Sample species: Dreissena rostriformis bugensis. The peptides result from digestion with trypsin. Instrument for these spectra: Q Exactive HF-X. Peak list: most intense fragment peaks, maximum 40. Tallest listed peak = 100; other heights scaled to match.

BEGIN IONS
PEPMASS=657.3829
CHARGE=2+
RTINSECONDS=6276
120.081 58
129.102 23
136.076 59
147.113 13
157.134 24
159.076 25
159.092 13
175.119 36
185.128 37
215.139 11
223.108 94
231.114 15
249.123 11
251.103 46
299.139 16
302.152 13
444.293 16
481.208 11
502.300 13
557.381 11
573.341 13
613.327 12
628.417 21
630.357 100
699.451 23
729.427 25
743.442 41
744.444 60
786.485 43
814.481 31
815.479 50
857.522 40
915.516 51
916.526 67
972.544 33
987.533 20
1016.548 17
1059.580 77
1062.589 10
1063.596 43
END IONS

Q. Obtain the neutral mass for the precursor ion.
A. That works out to 1312.751 Da: (m/z − 1.00728) × 2.

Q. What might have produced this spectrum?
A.
  LALTWVQQNIK	near certain, 99%

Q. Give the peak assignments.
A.
- y1-18, 129.102
- y1, 147.113
- a2, 157.134
- imm. W, 159.092
- b2, 185.128
- y4, 502.300
- y5-17, 613.327
- y5, 630.357
- y6, 729.427
- y7, 915.516
- y8, 1016.548